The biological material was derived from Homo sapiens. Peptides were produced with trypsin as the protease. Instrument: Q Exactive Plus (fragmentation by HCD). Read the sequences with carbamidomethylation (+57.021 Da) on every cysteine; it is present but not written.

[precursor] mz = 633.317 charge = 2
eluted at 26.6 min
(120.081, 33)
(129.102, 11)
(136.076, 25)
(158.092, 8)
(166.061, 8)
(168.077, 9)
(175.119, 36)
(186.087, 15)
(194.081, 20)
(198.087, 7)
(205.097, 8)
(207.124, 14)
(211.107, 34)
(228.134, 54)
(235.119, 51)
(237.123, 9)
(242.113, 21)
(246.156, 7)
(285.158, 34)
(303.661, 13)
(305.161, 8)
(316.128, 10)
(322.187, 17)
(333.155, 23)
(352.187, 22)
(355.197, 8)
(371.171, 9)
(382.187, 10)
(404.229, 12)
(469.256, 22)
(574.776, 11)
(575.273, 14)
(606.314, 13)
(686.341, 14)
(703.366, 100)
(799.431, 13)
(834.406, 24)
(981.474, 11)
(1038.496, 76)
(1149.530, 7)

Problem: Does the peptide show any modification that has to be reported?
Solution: No.

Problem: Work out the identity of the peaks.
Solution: 175.12 [y1 +R]; 322.19 [y2 +F]; 469.26 [y3 +F]; 606.31 [y4 +H]; 703.37 [y5 +P]; 352.19 [y5++]; 834.41 [y6 +M]; 981.47 [y7 +F]; 1038.50 [y8 +G]; 228.13 [b2 +VQ]; 285.16 [b3 +G]; 158.09 [y1-NH3]; 305.16 [y2-NH3]; 686.34 [y5-NH3]; 1149.53 [y9-NH3]; 575.27 [y9-NH3++]; 211.11 [b2-NH3]; 186.09 [internal-QG]; 205.10 [internal-GF]; 207.12 [internal-PH-CO]; 235.12 [internal-PH]; 333.16 [internal-QGF]; 382.19 [internal-PHF]; 120.08 [immonium F]

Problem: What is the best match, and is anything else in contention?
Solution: VQGFMPHFFR [99%]

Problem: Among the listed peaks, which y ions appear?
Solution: y1, y2, y3, y4, y5, y6, y7 and y8.

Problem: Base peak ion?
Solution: m/z 703.366 = y5; the last 5 residues (PHFFR), charge 1+.